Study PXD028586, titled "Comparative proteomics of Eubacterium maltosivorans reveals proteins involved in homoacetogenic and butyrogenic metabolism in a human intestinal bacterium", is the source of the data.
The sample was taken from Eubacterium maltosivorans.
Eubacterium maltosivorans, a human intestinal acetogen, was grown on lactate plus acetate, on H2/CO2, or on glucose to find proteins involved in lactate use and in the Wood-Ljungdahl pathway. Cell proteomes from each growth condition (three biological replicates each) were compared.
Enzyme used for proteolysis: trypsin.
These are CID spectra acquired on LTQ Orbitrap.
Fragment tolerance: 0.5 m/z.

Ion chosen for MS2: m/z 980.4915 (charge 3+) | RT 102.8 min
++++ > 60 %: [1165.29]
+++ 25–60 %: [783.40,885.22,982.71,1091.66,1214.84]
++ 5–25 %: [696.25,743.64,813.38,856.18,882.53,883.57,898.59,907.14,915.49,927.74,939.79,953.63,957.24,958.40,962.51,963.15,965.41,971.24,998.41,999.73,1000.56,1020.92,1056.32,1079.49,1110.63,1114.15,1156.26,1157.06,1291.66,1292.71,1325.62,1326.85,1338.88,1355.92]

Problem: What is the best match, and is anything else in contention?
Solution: TGAGPQVFAADEAVKATNTEVVSC(pam)EFAR (strong, 90%)

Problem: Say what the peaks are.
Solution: 1165.29 = y21^2, 1091.66 = y20^2, 1214.84 = y22^2, 783.40 = y6, 1110.63 = y9, 882.53 = y7 or b10-H2O, 1056.32 = y19^2, 696.25 = y5, 963.15 = y17^2, 1325.62 = y11, 1355.92 = y25^2, 813.38 = y14^2, 998.41 = b11-NH3, 1338.88 = b26-H2O^2, 971.24 = b20-H2O^2, 856.18 = b18-H2O^2, 898.59 = y16^2, 1079.49 = b22^2, 915.49 = b19^2